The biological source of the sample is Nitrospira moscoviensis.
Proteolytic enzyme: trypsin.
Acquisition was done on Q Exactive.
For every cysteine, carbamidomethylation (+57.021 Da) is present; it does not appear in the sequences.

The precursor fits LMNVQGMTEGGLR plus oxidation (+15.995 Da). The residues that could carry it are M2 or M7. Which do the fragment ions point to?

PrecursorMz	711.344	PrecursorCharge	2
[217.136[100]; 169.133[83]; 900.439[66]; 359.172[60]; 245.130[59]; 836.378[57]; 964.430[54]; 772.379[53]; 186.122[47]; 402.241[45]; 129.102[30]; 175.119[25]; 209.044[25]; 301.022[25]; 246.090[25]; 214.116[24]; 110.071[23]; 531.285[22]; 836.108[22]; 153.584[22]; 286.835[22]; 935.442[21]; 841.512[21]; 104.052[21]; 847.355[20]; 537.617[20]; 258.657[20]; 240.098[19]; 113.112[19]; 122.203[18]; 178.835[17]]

Site assignment: M7 (LMNVQGM(+15.99)TEGGLR). b2+ at 245.130, b3+ at 359.172 and y8+ at 836.378 can be matched with the modification on M7, but not with it on M2.

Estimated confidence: confident
Fragment assignments: 104.052 -> imm. M; 175.119 -> y1+; 217.136 -> a2+; 245.130 -> b2+; 359.172 -> b3+; 402.241 -> y4+; 531.285 -> y5+; 836.378 -> y8+; 964.430 -> y9+